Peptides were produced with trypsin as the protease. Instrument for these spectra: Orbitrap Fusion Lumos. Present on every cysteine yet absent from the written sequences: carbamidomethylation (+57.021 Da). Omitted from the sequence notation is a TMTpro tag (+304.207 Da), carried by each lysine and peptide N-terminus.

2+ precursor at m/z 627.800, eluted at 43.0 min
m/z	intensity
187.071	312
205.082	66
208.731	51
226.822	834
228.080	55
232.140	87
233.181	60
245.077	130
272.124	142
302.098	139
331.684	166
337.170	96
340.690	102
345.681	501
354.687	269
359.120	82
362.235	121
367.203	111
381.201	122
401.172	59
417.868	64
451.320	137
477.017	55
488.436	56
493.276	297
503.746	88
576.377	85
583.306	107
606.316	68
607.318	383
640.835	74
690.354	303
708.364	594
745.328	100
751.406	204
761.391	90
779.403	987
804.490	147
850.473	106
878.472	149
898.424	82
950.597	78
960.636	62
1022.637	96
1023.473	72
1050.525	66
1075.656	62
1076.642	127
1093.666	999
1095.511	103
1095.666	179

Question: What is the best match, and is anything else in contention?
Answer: GMNTAVGDEG 99%

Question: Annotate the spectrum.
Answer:
| m/z | ion |
|---|---|
| 779.403 | b5+ |
| 708.364 | b4+ |
| 607.318 | b3+ |
| 187.071 | y2-H2O+ |
| 690.354 | b4-H2O+ |
| 493.276 | b2+ |
| 751.406 | a5+ |
| 878.472 | b6+ |
| 272.124 | VGD internal |
| 302.098 | y3-H2O+ |
| 362.235 | b1+ |
| 850.473 | a6+ |
| 761.391 | b5-H2O+ |
| 359.120 | y4-H2O+ |
| 205.082 | y2+ |
| 1050.525 | b8+ |